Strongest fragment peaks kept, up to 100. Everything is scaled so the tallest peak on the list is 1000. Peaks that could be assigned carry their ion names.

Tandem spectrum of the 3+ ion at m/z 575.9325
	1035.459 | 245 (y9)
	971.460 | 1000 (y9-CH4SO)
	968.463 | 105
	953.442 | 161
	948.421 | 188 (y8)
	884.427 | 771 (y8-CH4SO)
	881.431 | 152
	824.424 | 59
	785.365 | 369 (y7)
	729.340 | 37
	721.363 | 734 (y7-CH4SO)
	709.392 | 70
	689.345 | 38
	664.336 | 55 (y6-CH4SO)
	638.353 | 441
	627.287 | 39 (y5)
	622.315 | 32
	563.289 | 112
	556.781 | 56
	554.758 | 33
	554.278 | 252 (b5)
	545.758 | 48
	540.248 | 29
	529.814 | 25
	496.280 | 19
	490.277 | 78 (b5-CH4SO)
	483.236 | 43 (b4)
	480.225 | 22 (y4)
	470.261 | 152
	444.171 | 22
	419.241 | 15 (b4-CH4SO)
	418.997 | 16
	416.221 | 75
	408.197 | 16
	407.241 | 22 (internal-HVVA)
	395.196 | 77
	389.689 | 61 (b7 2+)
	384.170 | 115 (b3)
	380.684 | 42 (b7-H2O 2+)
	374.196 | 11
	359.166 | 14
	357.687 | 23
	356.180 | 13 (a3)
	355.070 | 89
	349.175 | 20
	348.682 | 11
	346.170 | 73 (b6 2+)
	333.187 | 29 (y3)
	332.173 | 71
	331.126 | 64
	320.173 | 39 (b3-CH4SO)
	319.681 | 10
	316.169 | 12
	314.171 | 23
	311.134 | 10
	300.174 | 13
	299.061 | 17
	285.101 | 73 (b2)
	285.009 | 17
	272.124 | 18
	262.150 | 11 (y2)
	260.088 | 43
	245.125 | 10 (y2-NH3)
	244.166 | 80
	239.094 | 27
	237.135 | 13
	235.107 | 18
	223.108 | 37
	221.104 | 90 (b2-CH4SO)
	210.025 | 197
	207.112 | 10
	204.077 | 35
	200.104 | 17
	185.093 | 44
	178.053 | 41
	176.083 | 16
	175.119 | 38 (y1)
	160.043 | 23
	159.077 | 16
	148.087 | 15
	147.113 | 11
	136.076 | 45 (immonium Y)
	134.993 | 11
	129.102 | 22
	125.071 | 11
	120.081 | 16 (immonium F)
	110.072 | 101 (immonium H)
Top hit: M[Oxidation]HVVAHSYGTFM[Oxidation]ASR, probability 99%
Modifications: oxidation on M1 and oxidation on M12; Formula: C74H112N22O22S2; Matched intensity: 61%; Cleavages seen: 12 of 14; Species: Chlamydomonas reinhardtii; Order not shown by the fragments: M1-H2, G9-T10

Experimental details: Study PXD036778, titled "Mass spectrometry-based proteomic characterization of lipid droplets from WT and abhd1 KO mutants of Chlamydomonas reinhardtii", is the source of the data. This one is from Chlamydomonas reinhardtii. Experimental condition: material: isolated lipid droplets; treatment: nitrogen starvation; genotype: abhd1-2 knockout. Proteolysis: trypsin. MS/MS acquired on Q Exactive HF.